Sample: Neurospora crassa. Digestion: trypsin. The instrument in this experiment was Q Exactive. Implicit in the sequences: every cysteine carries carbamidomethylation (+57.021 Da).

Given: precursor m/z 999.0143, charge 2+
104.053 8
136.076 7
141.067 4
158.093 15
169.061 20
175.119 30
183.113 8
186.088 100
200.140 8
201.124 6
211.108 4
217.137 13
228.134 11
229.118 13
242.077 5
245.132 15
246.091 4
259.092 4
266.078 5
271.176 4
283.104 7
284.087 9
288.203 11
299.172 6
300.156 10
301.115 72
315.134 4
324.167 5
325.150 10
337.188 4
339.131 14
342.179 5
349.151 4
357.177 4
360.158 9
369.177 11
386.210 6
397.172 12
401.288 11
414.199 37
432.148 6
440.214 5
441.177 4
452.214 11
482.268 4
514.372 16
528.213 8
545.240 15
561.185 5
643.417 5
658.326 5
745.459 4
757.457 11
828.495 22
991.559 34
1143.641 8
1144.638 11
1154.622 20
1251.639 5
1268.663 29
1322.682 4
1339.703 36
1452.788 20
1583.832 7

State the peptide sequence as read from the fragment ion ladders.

Precursor m/z = 999.0143, charge = 2+, neutral mass = 1996.014 Da.

y series, reading in from the C-terminus, initial value water plus a proton (19.018):
y1 175.119: +156.101 = R
y2 288.203: +113.084 = L/I
y3 401.288: +113.085 = L/I
y4 514.372: +113.084 = L/I
y5 643.417: +129.045 = E
y6 757.457: +114.040 = N
y7 828.495: +71.038 = A
y8 991.559: +163.064 = Y
y9 1154.622: +163.063 = Y
y10 1268.663: +114.041 = N
y11 1339.703: +71.040 = A
y12 1452.788: +113.085 = L/I
y13 1583.832: +131.044 = M
Mass difference, last y ion to MH+: 413.19 = an open gap

b-ion ladder, read starting at the N-terminus, from a single proton (1.007):
b2 186.088: +185.081 = a gap, perhaps A + N, or G + Q
b3 301.115: +115.027 = D
b4 414.199: +113.084 = L/I
b5 545.240: +131.041 = M
b6 658.326: +113.086 = L/I

Result: <gap 185.081>DLMLANYYANELLLR, incomplete where a mass is shown. Leu and Ile weigh the same, so both are written L.

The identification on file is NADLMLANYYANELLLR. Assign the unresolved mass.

185.081 Da is NA, whose residues add up to 185.080.
Peptide mass: 1996.009 Da (calculated).

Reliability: 99%
Peak labels:
- imm M, 104.053
- imm Y, 136.076
- a2, 158.093
- b2-17, 169.061
- y1, 175.119
- b2, 186.088
- internal DL-28, 201.124
- internal LM-28, 217.137
- internal DL, 229.118
- internal LM, 245.132
- y2-17, 271.176
- b3-18, 283.104
- b3-17, 284.087
- y2, 288.203
- internal LAN, 299.172
- internal ADL, 300.156
- b3, 301.115
- internal ANY, 349.151
- internal NEL, 357.177
- internal DLM, 360.158
- b4-17, 397.172
- y3, 401.288
- b4, 414.199
- internal NYY, 441.177
- y4, 514.372
- b5-17, 528.213
- b5, 545.240
- y5, 643.417
- b6, 658.326
- y6, 757.457
- y7, 828.495
- y8, 991.559
- y9, 1154.622
- y10-17, 1251.639
- y10, 1268.663
- y11-17, 1322.682
- y11, 1339.703
- y12, 1452.788
- y13, 1583.832